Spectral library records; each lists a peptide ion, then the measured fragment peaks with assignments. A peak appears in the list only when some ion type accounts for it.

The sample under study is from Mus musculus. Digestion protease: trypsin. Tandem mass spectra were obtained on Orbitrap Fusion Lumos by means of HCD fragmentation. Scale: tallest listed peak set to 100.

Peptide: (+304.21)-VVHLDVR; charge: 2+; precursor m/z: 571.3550
- MZ 110.071, int 4, ion immonium H
- MZ 157.108, int 1, ion y1-H2O+
- MZ 158.092, int 2, ion y1-NH3+
- MZ 175.119, int 18, ion y1+
- MZ 237.134, int 2, ion int(VH)
- MZ 251.150, int 1, ion int(HL)
- MZ 257.161, int 5, ion y2-NH3+
- MZ 274.187, int 100, ion y2+
- MZ 305.214, int 6, ion whole tag
- MZ 350.219, int 1, ion int(VHL)
- MZ 366.177, int 3, ion int(HLD)
- MZ 372.188, int 1, ion y3-NH3+
- MZ 376.288, int 5, ion a1+
- MZ 377.252, int 1, ion b4++
- MZ 389.215, int 2, ion y3+
- MZ 404.283, int 18, ion b1+
- MZ 434.764, int 14, ion b5++
- MZ 465.246, int 4, ion int(VHLD)
- MZ 484.299, int 3, ion b6++
- MZ 502.301, int 1, ion y4+
- MZ 503.352, int 15, ion b2+
- MZ 562.842, int 3, ion p-NH3++
- MZ 612.415, int 3, ion a3+
- MZ 622.331, int 2, ion y5-NH3+
- MZ 639.359, int 3, ion y5+
- MZ 640.410, int 8, ion b3+
- MZ 738.429, int 5, ion y6+
- MZ 753.492, int 3, ion b4+
- MZ 868.522, int 33, ion b5+
Confidence: near certain

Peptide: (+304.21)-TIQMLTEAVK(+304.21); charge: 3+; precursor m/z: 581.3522
- MZ 101.071, int 5, ion immonium Q
- MZ 102.055, int 3, ion immonium E
- MZ 104.053, int 17, ion immonium M
- MZ 143.118, int 4, ion int(AV-CO)
- MZ 171.113, int 2, ion int(AV)
- MZ 197.129, int 12, ion int(LT-H2O)
- MZ 201.088, int 2, ion int(EA)
- MZ 203.103, int 4, ion int(TE-CO)
- MZ 213.087, int 5, ion int(TE-H2O)
- MZ 215.139, int 6, ion int(LT)
- MZ 231.098, int 12, ion int(TE)
- MZ 275.699, int 3, ion y2++
- MZ 302.134, int 9, ion int(TEA)
- MZ 305.215, int 9, ion whole tag
- MZ 406.263, int 18, ion b1+
- MZ 446.269, int 4, ion y9+++
- MZ 451.320, int 90, ion y1+
- MZ 491.349, int 3, ion a2+
- MZ 519.347, int 31, ion b2+
- MZ 550.389, int 54, ion y2+
- MZ 621.427, int 36, ion y3+
- MZ 647.406, int 100, ion b3+
- MZ 732.462, int 3, ion y4-H2O+
- MZ 750.467, int 17, ion y4+
- MZ 761.419, int 3, ion b4-NH3+
- MZ 778.446, int 83, ion b4+
- MZ 851.517, int 17, ion y5+
- MZ 891.528, int 17, ion b5+
- MZ 974.568, int 5, ion b6-H2O+
- MZ 992.582, int 2, ion b6+
- MZ 1121.620, int 2, ion b7+
Confidence: near certain

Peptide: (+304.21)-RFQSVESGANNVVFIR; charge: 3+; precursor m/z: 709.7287
- MZ 101.071, int 8, ion immonium Q
- MZ 112.087, int 8, ion immonium R-NH3
- MZ 120.081, int 25, ion immonium F
- MZ 158.093, int 11, ion y1-NH3+
- MZ 175.119, int 96, ion y1+
- MZ 271.177, int 11, ion y2-NH3+
- MZ 288.204, int 15, ion y2+
- MZ 305.215, int 25, ion whole tag
- MZ 360.212, int 11, ion b3-NH3++
- MZ 403.728, int 7, ion b4-NH3++
- MZ 412.241, int 13, ion b4++
- MZ 418.246, int 16, ion y3-NH3+
- MZ 435.272, int 29, ion y3+
- MZ 461.777, int 9, ion b5++
- MZ 517.312, int 8, ion y4-NH3+
- MZ 526.296, int 33, ion b6++
- MZ 534.340, int 35, ion y4+
- MZ 569.815, int 10, ion b7++
- MZ 591.360, int 9, ion b2-NH3+
- MZ 598.326, int 23, ion b8++
- MZ 633.409, int 14, ion y5+
- MZ 633.842, int 12, ion b9++
- MZ 634.344, int 15, ion b9++ M+1
- MZ 690.863, int 40, ion b10++
- MZ 719.417, int 10, ion b3-NH3+
- MZ 747.453, int 12, ion y6+
- MZ 747.885, int 100, ion b11++
- MZ 797.420, int 26, ion b12++
- MZ 797.919, int 48, ion b12++ M+1
- MZ 806.454, int 16, ion b4-NH3+
- MZ 846.953, int 11, ion b13++
- MZ 861.499, int 26, ion y7+
- MZ 905.522, int 14, ion b5-NH3+
- MZ 932.531, int 9, ion y8+
- MZ 989.555, int 21, ion y9+
- MZ 1076.584, int 54, ion y10+
- MZ 1205.627, int 34, ion y11+
- MZ 1304.699, int 12, ion y12+
Confidence: near certain

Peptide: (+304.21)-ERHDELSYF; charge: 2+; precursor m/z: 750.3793
- MZ 110.071, int 16, ion immonium H
- MZ 120.081, int 12, ion immonium F
- MZ 136.076, int 59, ion immonium Y
- MZ 166.086, int 10, ion y1+
- MZ 305.215, int 14, ion whole tag
- MZ 329.149, int 16, ion y2+
- MZ 413.213, int 28, ion b4-NH3++
- MZ 421.726, int 100, ion b4++
- MZ 434.258, int 13, ion b1+
- MZ 477.735, int 56, ion b5-NH3++
- MZ 486.247, int 100, ion b5++
- MZ 534.275, int 13, ion b6-NH3++
- MZ 542.789, int 35, ion b6++
- MZ 577.300, int 57, ion b7-H2O++
- MZ 577.793, int 15, ion b7-NH3++
- MZ 586.305, int 64, ion b7++
- MZ 590.360, int 19, ion b2+
- MZ 658.835, int 10, ion b8-H2O++
- MZ 667.837, int 37, ion b8++
- MZ 741.373, int 9, ion p-H2O++
- MZ 825.418, int 6, ion b4-NH3+
- MZ 842.448, int 16, ion b4+
- MZ 910.396, int 12, ion y7+
- MZ 954.456, int 6, ion b5-NH3+
- MZ 971.485, int 12, ion b5+
- MZ 1049.463, int 6, ion y8-NH3+
- MZ 1066.492, int 19, ion y8+
- MZ 1084.560, int 6, ion b6+
- MZ 1153.595, int 15, ion b7-H2O+
- MZ 1171.602, int 11, ion b7+
Confidence: near certain